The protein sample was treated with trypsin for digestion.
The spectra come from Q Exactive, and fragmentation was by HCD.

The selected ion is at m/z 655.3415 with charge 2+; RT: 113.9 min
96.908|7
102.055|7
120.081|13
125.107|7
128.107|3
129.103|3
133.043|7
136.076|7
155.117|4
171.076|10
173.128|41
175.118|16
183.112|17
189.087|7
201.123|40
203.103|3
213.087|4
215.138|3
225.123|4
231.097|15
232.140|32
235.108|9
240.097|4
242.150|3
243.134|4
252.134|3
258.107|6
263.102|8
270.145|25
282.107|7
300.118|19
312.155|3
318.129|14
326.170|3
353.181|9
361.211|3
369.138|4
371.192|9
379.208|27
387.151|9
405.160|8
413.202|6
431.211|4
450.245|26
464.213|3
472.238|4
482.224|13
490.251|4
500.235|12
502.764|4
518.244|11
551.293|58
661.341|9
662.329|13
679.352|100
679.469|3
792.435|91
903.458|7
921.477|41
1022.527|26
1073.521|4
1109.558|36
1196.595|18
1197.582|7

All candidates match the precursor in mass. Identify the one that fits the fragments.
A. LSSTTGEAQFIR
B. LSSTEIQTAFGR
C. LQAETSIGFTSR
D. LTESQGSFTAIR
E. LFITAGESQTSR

B fits best.

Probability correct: 99%
Labelled peaks: 102.06 = E immonium | 120.08 = F immonium | 171.08 = ST-H2O internal | 173.13 = a(2) | 175.12 = y(1) | 183.11 = b(2)-H2O | 189.09 = ST internal | 201.12 = b(2) | 203.10 = TE-CO internal | 213.09 = TE-H2O internal | 215.14 = EI-CO internal | 225.12 = EI-H2O internal | 231.10 = TE internal | 232.14 = y(2) | 242.15 = IQ internal | 243.13 = EI internal | 270.15 = b(3)-H2O | 300.12 = STE-H2O internal | 318.13 = STE internal | 371.19 = b(4)-H2O | 379.21 = y(3) | 405.16 = SSTE internal | 431.21 = STEI internal | 450.25 = y(4) | 472.24 = TEIQ internal | 490.25 = a(5) | 500.24 = b(5)-H2O | 502.76 = y(9)-H2O^2 | 518.24 = b(5) | 551.29 = y(5) | 661.34 = y(6)-H2O | 662.33 = y(6)-NH3 | 679.35 = y(6) | 792.44 = y(7) | 921.48 = y(8) | 1022.53 = y(9) | 1109.56 = y(10) | 1196.60 = y(11)